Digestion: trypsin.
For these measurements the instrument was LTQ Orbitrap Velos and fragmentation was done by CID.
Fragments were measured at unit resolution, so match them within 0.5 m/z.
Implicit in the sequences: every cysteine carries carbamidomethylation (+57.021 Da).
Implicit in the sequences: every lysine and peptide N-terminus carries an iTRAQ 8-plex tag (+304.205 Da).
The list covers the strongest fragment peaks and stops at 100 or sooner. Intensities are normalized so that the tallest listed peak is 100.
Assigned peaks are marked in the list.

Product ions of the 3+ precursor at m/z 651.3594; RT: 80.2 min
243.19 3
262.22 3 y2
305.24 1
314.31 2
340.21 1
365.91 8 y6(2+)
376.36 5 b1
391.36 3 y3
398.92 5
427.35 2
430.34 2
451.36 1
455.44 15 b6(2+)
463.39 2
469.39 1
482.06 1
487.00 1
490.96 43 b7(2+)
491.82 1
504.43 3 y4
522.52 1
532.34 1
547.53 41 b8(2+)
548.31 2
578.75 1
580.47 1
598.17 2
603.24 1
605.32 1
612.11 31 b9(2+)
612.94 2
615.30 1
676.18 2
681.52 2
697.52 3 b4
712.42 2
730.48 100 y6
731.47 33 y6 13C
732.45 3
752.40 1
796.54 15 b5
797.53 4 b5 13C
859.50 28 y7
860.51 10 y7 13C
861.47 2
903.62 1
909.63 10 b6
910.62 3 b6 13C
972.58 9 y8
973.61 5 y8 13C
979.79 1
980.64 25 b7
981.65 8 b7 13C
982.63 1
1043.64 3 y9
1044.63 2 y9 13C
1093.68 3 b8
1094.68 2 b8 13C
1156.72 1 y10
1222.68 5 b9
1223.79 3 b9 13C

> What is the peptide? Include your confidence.
ASSFVLALEPELESR 0.99